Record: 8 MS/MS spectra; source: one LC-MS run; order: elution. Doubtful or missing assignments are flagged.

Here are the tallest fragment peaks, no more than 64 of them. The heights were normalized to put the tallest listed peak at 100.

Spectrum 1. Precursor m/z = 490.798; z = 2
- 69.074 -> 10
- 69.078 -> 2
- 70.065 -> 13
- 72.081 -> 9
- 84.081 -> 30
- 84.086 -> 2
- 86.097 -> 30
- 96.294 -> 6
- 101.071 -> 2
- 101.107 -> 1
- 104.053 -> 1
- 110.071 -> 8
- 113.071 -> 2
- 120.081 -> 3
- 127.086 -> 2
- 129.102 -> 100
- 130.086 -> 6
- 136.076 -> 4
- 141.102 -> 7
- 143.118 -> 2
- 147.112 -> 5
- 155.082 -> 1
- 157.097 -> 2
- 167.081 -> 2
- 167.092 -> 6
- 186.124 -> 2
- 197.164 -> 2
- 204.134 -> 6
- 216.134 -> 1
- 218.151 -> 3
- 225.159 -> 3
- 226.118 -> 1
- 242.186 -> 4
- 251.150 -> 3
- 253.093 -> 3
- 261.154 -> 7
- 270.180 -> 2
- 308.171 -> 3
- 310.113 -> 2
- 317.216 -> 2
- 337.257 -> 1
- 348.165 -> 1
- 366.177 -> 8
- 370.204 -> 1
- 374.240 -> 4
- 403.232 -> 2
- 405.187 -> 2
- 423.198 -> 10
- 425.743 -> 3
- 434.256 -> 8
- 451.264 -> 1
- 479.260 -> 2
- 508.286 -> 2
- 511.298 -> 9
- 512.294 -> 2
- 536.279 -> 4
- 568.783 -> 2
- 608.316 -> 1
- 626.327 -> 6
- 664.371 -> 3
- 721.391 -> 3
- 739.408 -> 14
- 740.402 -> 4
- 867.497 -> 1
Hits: {"LKLDH[Carbamidomethyl]LGK": "moderate, 75%"}
Fragment annotation: y1-H2O = 129.102, imm. L/I = 86.097, imm. K-NH3 = 84.081, y6 = 739.408, internal LDH[Carbamidomethyl] = 423.198, y4 = 511.298, y7(2+) = 434.256, imm. H = 110.071, y2 = 204.134, y5 = 626.327, y1-NH3 = 130.086, y1 = 147.112, internal LDH[Carbamidomethyl]L = 536.279, b2 = 242.186, y6-H2O = 721.391, y7-NH3(2+) = 425.743, b5 = 664.371, b2-NH3 = 225.159, y2-H2O = 186.124, y3 = 317.216, y5-H2O = 608.316, imm. K = 101.107, y7 = 867.497, y6(2+) = 370.204, b3-H2O = 337.257

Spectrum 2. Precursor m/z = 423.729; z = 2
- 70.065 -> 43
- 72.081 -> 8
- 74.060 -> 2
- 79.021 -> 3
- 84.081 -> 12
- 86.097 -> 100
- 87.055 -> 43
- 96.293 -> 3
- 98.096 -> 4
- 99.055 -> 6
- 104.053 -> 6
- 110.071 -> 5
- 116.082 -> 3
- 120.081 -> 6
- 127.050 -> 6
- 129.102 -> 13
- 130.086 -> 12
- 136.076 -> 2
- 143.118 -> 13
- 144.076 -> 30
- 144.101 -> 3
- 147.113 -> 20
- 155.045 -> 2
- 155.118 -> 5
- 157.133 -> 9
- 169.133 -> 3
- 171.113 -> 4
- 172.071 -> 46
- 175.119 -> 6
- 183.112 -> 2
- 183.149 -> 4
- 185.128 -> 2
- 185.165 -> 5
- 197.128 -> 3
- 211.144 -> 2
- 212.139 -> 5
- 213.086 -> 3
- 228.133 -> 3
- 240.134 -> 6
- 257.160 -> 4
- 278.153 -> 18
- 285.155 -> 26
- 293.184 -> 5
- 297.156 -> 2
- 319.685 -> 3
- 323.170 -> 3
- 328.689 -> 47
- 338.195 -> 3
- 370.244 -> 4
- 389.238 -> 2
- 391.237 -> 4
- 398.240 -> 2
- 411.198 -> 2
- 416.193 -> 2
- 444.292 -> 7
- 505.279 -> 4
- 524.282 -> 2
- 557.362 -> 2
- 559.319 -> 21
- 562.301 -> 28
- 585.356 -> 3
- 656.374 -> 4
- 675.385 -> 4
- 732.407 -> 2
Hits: {"[Carbamidomethyl]-GGLGNLMK": "strong, 85%"}
PTMs: carbamidomethylation on the N-terminus
Matched intensity: 61%
Order not fixed by the main ion series: none
Fragment annotation: imm. L/I = 86.097, b2 = 172.071, a1 = 87.055, a2 = 144.076, y5 = 562.301, b3 = 285.155, y1 = 147.113, y2 = 278.153, y1-H2O = 129.102, internal GL-CO = 143.118, imm. K-NH3 = 84.081, y1-NH3 = 130.086, imm. M = 104.053, y6 = 675.385, y3 = 391.237, a3 = 257.160, y4 = 505.279, internal GL = 171.113, internal NL = 228.133, y6(2+) = 338.195, y7 = 732.407, internal LGNL = 398.240, internal GNLM = 416.193

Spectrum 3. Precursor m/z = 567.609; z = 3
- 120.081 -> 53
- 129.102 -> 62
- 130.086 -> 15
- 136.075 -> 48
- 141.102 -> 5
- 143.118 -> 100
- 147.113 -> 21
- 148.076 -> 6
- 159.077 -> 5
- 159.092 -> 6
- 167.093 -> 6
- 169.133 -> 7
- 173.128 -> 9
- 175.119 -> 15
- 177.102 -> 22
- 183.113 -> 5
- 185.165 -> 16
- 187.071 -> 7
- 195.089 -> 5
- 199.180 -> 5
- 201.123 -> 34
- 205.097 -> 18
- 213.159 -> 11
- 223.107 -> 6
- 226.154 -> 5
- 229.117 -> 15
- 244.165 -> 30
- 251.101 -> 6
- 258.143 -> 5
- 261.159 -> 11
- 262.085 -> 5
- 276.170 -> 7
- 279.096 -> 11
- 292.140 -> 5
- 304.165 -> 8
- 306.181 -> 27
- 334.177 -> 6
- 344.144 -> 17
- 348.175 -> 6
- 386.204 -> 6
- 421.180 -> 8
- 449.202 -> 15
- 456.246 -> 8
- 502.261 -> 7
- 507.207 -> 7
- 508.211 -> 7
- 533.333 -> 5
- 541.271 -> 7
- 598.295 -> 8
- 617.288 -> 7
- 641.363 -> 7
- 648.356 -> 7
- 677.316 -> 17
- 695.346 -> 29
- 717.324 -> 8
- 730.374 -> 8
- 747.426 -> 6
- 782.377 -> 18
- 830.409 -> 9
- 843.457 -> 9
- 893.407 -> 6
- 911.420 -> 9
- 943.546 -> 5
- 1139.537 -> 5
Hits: {"[Carbamidomethyl]-LYDLDIESPGHEQK": "moderate, 75%"}
Fragment annotation: a1 = 143.118, y1-H2O = 129.102, imm. Y = 136.075, y6 = 695.346, a2 = 306.181, y1 = 147.113, y7 = 782.377, internal DLD = 344.144, b5 = 677.316, b3 = 449.202, y1-NH3 = 130.086, y8 = 911.420, internal PGHE = 421.180, y5 = 598.295, y4 = 541.271, internal YDLD = 507.207, y6(2+) = 348.175, y3-H2O = 386.204, b2 = 334.177, y8-H2O = 893.407, y2-NH3 = 258.143, internal PGH = 292.140, y10 = 1139.537

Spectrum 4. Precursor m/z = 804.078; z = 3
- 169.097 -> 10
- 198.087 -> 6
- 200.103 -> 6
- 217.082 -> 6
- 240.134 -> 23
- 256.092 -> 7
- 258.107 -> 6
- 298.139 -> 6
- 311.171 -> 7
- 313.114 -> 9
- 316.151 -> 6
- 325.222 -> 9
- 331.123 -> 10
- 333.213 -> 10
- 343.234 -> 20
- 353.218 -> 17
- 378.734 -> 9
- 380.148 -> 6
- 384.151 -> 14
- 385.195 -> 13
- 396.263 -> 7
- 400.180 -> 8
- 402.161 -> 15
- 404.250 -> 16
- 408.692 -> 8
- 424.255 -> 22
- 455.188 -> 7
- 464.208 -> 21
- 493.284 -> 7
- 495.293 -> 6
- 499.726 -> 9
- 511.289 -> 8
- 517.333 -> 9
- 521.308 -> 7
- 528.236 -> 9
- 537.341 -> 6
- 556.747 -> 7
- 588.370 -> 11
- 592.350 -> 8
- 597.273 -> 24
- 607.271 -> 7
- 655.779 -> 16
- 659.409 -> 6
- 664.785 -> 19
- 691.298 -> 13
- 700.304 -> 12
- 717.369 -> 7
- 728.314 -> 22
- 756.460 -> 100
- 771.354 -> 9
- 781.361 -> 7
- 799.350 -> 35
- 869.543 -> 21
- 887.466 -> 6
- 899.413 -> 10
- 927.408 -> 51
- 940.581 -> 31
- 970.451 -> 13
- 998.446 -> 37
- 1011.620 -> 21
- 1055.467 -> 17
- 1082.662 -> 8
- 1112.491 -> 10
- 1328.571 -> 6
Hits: {"[Carbamidomethyl]-GGGRPDMAQAGGTDAAALPAALASVK": "moderate, 75%"}
Fragment annotation: y8 = 756.460, b9 = 927.408, b10 = 998.446, b8 = 799.350, y10 = 940.581, b6 = 597.273, internal PAA = 240.134, internal PAALA = 424.255, b7 = 728.314, y9 = 869.543, y11 = 1011.620, b9(2+) = 464.208, b14(2+) = 664.785, internal AALP = 353.218, b11 = 1055.467, y4 = 404.250, b14-H2O(2+) = 655.779, a10 = 970.451, b4 = 385.195, b15-H2O(2+) = 691.298, b15(2+) = 700.304, y6 = 588.370, b12 = 1112.491, a9 = 899.413, y3 = 333.213, internal GGTD = 331.123, internal PA = 169.097, y8(2+) = 378.734, y5 = 517.333, b11(2+) = 528.236, b10(2+) = 499.726, a8 = 771.354, b8(2+) = 400.180, internal PAALAS = 511.289, y12 = 1082.662, b12(2+) = 556.747, b13(2+) = 607.271, internal AQ = 200.103, internal DAA = 258.107, b14 = 1328.571, y7 = 659.409, internal TD = 217.082

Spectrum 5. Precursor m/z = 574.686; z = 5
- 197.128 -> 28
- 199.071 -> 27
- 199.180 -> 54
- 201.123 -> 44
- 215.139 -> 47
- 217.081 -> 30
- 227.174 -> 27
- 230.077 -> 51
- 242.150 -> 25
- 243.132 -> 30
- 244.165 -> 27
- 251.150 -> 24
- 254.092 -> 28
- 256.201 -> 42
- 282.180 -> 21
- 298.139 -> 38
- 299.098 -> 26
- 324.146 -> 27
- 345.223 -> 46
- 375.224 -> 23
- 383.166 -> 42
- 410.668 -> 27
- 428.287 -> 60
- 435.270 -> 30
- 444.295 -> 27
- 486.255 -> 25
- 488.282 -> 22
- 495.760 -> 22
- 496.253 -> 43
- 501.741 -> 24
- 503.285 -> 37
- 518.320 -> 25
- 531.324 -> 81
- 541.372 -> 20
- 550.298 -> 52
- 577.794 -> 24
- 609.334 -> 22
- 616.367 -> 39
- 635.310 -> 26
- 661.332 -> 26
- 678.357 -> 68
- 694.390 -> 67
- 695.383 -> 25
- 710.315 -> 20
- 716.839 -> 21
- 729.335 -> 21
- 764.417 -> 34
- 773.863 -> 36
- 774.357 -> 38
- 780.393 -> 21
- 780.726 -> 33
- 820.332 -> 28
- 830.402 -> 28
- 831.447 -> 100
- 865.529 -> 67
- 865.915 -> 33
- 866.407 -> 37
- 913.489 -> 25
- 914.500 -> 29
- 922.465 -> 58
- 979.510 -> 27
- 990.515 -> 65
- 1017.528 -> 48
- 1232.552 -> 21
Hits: {"TN[Deamidated]NSIASSHILALNYDHWHYSVVAR": "moderate, 80%", "TNN[Deamidated]SIASSHILALNYDHWHYSVVAR": "very weak, 15%"}
Fragment annotation under the best match: y7 = 831.447, y5 = 531.324, y6 = 694.390, y15(2+) = 922.465, y8 = 1017.528, y3 = 345.223, internal ASSH = 383.166, y12(2+) = 773.863, y14(2+) = 865.915, y20(3+) 13C = 780.726, internal HILA = 435.270, b2 = 217.081, y13(2+) = 830.402, b2-H2O = 199.071, y4 = 444.295, y10(2+) = 635.310, y9(2+) = 577.794, y11(2+) = 716.839, y20(3+) = 780.393

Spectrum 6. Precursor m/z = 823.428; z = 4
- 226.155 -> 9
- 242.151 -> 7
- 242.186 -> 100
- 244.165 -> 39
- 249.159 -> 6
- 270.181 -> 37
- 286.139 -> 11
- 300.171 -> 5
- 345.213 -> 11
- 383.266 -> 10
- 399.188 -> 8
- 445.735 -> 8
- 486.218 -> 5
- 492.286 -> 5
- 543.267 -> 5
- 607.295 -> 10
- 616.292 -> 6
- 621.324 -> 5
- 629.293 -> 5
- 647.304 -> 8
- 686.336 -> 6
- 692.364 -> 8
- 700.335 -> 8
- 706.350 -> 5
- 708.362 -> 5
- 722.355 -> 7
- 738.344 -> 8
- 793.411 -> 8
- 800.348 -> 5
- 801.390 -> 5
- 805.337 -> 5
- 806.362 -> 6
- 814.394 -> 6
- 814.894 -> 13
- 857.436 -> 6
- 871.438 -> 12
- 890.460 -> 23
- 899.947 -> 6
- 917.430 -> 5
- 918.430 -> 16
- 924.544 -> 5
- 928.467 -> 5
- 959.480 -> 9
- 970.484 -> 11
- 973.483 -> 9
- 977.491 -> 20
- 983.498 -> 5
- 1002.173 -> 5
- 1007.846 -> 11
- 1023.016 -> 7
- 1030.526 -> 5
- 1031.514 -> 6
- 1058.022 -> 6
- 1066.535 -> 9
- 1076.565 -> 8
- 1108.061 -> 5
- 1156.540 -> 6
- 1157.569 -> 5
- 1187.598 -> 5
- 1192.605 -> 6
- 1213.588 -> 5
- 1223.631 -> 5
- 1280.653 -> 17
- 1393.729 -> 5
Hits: {"[Carbamidomethyl]-VLLYTDGRPDKPYHGQIGFVSPTAEFTPK": "moderate, 70%"}
Fragment annotation: a2 = 242.186, y2 = 244.165, b2 = 270.181, y8 = 890.460, y9 = 977.491, y12 = 1280.653, y3 = 345.213, internal SPT = 286.139, y27(3+) = 1007.846, b3 = 383.266, y9-H2O = 959.480, y2-H2O = 226.155, y7 = 793.411, internal PTAE = 399.188, y8(2+) = 445.735, y10 = 1076.565, y6 = 692.364, internal PTAEFT = 647.304, internal QI = 242.151, b21-NH3(2+) = 1192.605, y13 = 1393.729, y5 = 621.324, y4 = 492.286, y11 = 1223.631, b19(2+) = 1108.061, b10 = 1187.598

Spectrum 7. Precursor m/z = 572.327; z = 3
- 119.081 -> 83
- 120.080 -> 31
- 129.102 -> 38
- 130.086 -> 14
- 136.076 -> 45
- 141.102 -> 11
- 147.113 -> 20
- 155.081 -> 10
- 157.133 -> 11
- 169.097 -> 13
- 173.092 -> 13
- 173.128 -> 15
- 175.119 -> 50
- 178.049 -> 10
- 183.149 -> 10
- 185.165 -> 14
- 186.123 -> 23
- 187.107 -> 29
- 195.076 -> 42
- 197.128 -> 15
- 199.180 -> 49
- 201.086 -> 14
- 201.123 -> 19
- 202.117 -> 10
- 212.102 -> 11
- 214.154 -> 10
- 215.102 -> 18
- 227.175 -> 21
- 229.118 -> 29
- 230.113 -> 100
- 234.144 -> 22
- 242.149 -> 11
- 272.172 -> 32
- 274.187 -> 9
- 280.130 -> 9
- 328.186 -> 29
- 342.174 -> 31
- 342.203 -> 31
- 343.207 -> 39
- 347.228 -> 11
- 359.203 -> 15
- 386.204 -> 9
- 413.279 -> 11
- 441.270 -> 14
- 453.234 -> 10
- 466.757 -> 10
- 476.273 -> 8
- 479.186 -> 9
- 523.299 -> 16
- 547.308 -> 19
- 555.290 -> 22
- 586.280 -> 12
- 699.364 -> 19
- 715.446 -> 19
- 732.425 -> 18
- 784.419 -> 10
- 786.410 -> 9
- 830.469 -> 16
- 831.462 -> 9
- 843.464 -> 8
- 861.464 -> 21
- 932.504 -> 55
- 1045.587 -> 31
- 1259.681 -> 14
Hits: {"TQLIDVIAEK[Carbamidomethyl]AELSK": "moderate, 75%"}
Fragment annotation: b2 = 230.113, y8 = 932.504, y1-H2O = 129.102, y9 = 1045.587, internal LID = 342.203, internal IDV = 328.186, y2 = 234.144, y7 = 861.464, y1 = 147.113, y5 = 547.308, y6 = 732.425, y9(2+) = 523.299, y1-NH3 = 130.086, y11 = 1259.681, internal LIDV = 441.270, b2-H2O = 212.102, y3 = 347.228, y8(2+) = 466.757, a2 = 202.117, internal AEK[Carbamidomethyl] = 386.204, y4 = 476.273

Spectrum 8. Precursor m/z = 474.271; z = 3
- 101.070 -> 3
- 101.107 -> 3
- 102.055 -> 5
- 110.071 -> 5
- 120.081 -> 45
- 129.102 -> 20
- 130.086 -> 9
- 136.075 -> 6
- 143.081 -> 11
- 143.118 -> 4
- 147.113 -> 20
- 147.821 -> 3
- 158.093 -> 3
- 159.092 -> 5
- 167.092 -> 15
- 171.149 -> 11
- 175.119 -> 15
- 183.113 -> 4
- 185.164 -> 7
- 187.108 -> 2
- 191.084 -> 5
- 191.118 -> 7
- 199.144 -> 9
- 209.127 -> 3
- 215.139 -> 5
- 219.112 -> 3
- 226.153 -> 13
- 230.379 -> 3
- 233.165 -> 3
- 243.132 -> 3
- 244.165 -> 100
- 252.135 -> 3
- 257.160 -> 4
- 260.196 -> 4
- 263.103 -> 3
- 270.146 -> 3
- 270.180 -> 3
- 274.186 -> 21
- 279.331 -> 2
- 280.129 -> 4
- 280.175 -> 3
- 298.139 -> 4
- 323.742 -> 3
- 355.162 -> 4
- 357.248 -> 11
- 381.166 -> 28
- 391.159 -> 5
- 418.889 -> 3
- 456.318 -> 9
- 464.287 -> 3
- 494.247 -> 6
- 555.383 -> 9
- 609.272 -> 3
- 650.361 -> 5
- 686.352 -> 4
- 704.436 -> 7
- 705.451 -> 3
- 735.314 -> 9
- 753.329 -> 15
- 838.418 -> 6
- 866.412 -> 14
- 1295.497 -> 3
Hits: {"[Carbamidomethyl]-WHLDSGLVVIPK": "moderate, 75%"}
Fragment annotation: y2 = 244.165, b2 = 381.166, y1 = 147.113, y1-H2O = 129.102, b6 = 753.329, b7 = 866.412, y2-H2O = 226.153, y3 = 357.248, internal VV-CO = 171.149, y4 = 456.318, b6-H2O = 735.314, internal VV = 199.144, y1-NH3 = 130.086, y5 = 555.383, b3 = 494.247, a7 = 838.418, imm. H = 110.071, b2(2+) = 191.084, imm. W = 159.092, b4 = 609.272, imm. K = 101.107, internal GLV = 270.180

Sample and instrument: Organism of origin: Escherichia coli. Protease for the digest: trypsin. For these measurements the instrument was Q Exactive and fragmentation was done by HCD.